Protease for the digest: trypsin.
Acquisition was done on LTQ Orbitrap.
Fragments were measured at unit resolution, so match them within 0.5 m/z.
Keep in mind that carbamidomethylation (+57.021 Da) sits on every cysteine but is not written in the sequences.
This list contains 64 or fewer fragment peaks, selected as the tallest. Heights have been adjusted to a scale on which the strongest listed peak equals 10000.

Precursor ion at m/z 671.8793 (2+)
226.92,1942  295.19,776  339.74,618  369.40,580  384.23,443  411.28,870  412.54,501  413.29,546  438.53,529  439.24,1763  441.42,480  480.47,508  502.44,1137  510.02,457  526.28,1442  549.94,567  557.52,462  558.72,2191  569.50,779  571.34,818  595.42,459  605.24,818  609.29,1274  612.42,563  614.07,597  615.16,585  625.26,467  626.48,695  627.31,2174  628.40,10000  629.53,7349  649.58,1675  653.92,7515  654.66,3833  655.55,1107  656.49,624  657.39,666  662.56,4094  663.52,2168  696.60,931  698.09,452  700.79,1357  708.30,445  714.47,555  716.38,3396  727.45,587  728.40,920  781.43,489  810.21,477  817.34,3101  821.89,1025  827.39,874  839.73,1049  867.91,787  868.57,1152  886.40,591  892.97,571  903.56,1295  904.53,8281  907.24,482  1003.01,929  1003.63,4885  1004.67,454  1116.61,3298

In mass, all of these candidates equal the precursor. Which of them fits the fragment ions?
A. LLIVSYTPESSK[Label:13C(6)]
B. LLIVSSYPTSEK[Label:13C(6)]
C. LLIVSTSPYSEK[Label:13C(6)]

Option C. b and y ions matched to peaks: 11 for A, 11 for B and 15 for C.

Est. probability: 99%
Labelled peaks: y6+ (716.38), y7+ (817.34), y8+ (904.53), y9+ (1003.63), y9++ (502.44), y10+ (1116.61), y10++ (558.72), b2+ (226.92), b4+ (439.24), b5+ (526.28), b6+ (627.31), b7+ (714.47), y5-NH3+ (612.42), y8-H2O+ (886.40), b6-H2O+ (609.29), b7-H2O+ (696.60), a4+ (411.28), precursor-H2O++ (662.56), y9+ iso1 (1004.67)